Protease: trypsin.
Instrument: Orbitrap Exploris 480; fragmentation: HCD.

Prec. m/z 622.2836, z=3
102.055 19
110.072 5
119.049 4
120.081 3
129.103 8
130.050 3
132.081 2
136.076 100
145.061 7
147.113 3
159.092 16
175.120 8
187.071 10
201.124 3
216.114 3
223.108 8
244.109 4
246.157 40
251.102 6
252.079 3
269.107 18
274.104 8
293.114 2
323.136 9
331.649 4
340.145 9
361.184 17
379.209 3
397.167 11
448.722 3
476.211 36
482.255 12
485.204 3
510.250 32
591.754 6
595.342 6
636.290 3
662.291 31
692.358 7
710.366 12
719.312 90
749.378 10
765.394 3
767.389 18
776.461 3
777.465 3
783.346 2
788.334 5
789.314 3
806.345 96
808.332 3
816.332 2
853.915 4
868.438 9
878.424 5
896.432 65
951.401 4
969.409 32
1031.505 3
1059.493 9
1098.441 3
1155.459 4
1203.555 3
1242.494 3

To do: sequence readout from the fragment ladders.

The 3+ precursor at m/z 622.2836 corresponds to a neutral mass of 1863.829 Da.

y ladder, starting at 19.018 for water plus a proton, read from the C-terminus:
y1 175.120: +156.102 = R
y2 246.157: +71.037 = A
y3 361.184: +115.027 = D
y4 476.211: +115.027 = D
y5 662.291: +186.080 = W
y6 719.312: +57.021 = G
y7 806.345: +87.033 = S
y8 969.409: +163.064 = Y
y9 1098.441: +129.032 = E
y11 1242.494: +144.053 = a mass that would fit G + S
Subtract the last y ion from the whole peptide (MH+): 622.34 = an unassigned stretch

b ions, from the N-terminus, starting at a proton (1.007):
b2 269.107: +268.100 = a mass that would fit H + M
b3 340.145: +71.038 = A
b4 397.167: +57.022 = G
b5 510.250: +113.083 = L/I
b7 710.366: +200.116 = a mass that would fit L/I + S, or T + V
b8 767.389: +57.023 = G
b9 896.432: +129.043 = E
b10 1059.493: +163.061 = Y
b12 1203.555: +144.062 = a mass that would fit G + S

From b 510.250, y 1242.494 and the neutral mass: 113.10 = L/I
From b 710.366, y 1242.494 and the neutral mass: 87.02 = S

The steps fix {268.100}AGLLSGEYSGWDDAR, where a mass stands for residues that they leave open. Mass does not tell L from I, so L stands for either.

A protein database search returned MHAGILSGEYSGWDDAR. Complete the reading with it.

Gap 268.100 -> MH (268.099)
Its calculated mass is 1863.821 Da, and the precursor gives 1863.829.

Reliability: 99%
Annotation:
immonium E: 102.055
immonium H: 110.072
immonium Y: 136.076
internal SG: 145.061
immonium W: 159.092
y1: 175.120
internal GE: 187.071
internal LS: 201.124
internal GW-CO: 216.114
internal YS-CO: 223.108
internal GW: 244.109
y2: 246.157
internal YS: 251.102
b2: 269.107
internal SGE: 274.104
internal EY: 293.114
y5-NH3 2+: 323.136
y5 2+: 331.649
b3: 340.145
y3: 361.184
internal HAGI: 379.209
b4: 397.167
b9 2+: 448.722
y4: 476.211
a5: 482.255
y8 2+: 485.204
b5: 510.250
y5: 662.291
b7-H2O: 692.358
b7: 710.366
y6: 719.312
b8-H2O: 749.378
b8: 767.389
y7-H2O: 788.334
y7-NH3: 789.314
y7: 806.345
a9: 868.438
b9-H2O: 878.424
b9: 896.432
y8-H2O: 951.401
y8: 969.409
a10: 1031.505
b10: 1059.493
y9: 1098.441
b12: 1203.555
y11: 1242.494